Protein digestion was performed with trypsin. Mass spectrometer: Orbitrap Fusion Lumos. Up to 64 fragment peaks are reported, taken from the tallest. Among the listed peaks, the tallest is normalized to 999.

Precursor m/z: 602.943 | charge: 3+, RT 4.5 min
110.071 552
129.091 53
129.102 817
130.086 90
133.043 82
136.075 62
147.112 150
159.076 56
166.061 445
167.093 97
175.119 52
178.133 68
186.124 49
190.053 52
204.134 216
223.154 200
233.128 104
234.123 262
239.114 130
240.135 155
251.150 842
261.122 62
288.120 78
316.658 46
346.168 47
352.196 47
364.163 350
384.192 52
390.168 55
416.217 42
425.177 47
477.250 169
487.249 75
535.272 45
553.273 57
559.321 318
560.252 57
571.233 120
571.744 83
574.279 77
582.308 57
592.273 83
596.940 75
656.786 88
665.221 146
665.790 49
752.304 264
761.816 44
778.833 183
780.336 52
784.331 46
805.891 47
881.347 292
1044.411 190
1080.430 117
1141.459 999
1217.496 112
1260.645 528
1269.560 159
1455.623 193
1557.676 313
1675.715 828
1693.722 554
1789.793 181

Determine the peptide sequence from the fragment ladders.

Taking the precursor at m/z 602.943 with its charge of 3+, we get a neutral mass of 1805.807 Da.

Starting from water plus a proton (19.018), the y series reads from the C-terminus:
y1 147.112: +128.094 = K
y2 204.134: +57.022 = G
y3 364.163: +160.029 = C(+57.02)
y4 477.250: +113.087 = L/I
y5 592.273: +115.023 = D
y6 752.304: +160.031 = C(+57.02)
y7 881.347: +129.043 = E
y8 1044.411: +163.064 = Y
y9 1141.459: +97.048 = P
y10 1269.560: +128.101 = K
y 1455.623: +186.063 = a mass that would fit W, or A + D, or E + G
y 1693.722: +238.099 = a mass that would fit H + T
Mass difference, last y ion to MH+: 113.09 = L/I

b series | from N-terminus | start H+ (1.007):
b2 251.150: +250.143 = a mass that would fit H + L/I
b3 352.196: +101.046 = T

Given the precursor mass, the b ion at 251.150 and the y ion at 1693.722 break bonds that are 137.05 apart: H

So far the sequence reads LHT[gap 186.063]KPYEC(cam)DLC(cam)GK, with masses in place of the unread parts. Leu and Ile weigh the same, so both are written L.

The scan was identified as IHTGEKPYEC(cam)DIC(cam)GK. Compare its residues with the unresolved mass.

186.063 Da is GE, whose residues add up to 186.064.
The whole peptide comes to 1805.808 Da, against 1805.807 measured.

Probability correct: 0.99
Ions assigned:
| m/z | ion |
|---|---|
| 110.071 | Imm-H |
| 129.102 | y1-H2O |
| 130.086 | y1-NH3 |
| 133.043 | Imm-C(cam) |
| 136.075 | Imm-Y |
| 147.112 | y1 |
| 159.076 | int TG |
| 186.124 | y2-H2O |
| 204.134 | y2 |
| 223.154 | a2 |
| 233.128 | int PY-CO |
| 239.114 | int HT |
| 251.150 | b2 |
| 261.122 | int PY |
| 288.120 | int TGE |
| 352.196 | b3 |
| 364.163 | y3 |
| 390.168 | int PYE |
| 425.177 | int HTGE |
| 477.250 | y4 |
| 571.233 | y9++ |
| 592.273 | y5 |
| 596.940 | precursor-H2O+++ |
| 656.786 | b11-H2O++ |
| 665.221 | int PYEC(cam)D |
| 665.790 | b11++ |
| 752.304 | y6 |
| 778.833 | y13++ |
| 881.347 | y7 |
| 1044.411 | y8 |
| 1141.459 | y9 |
| 1269.560 | y10 |
| 1455.623 | y12 |
| 1675.715 | y14-H2O |
| 1693.722 | y14 |